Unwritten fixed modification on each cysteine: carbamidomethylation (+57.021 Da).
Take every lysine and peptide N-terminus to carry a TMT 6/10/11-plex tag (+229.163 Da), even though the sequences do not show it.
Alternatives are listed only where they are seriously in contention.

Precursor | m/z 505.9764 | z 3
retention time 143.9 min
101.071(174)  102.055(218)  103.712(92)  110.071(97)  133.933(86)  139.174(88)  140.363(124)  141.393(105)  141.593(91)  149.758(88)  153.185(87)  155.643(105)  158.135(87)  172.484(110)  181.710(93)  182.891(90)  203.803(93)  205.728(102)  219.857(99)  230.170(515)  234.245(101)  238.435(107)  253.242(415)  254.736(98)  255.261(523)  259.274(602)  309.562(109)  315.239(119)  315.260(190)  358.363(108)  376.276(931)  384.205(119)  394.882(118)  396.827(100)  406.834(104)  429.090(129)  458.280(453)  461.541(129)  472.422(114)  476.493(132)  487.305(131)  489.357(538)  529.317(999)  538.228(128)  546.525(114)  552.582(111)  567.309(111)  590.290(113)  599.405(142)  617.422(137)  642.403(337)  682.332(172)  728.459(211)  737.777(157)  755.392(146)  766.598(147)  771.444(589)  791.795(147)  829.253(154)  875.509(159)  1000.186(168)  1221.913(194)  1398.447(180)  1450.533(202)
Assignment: IDALEQQLK
Assignment confidence: 99%
Modified residues: only the fixed ones; Formula: C62[13C]8H120N14[15N]2O20; Monoisotopic mass: 1514.9074 Da; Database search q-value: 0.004; Source protein: Tropomyosin (MGAL_10B038529, A0A8B6F4Z9); Residues: 141-149; Species: Mytilus galloprovincialis; Precursor neutral mass: 1514.907 Da
Interpreted peaks: 529.317 (b3); 376.276 (y1); 771.444 (b5); 489.357 (y2); 230.170 (tag ion); 458.280 (b2); 642.403 (b4); 102.055 (E immonium); 315.260 (a1); 101.071 (Q immonium); 599.405 (y3-H2O); 617.422 (y3)

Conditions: Organism(s): Mytilus galloprovincialis. Recorded for this sample: run type: fraction series; material: gills; mixed conditions: control, solvent control (acetone) and TDCPP 10 µg/L at 7 and 28 days; extract: high pH reversed-phase peptide fraction; fraction: fraction 4. Proteolytic enzyme: trypsin. Acquisition instrument: LTQ Orbitrap Elite.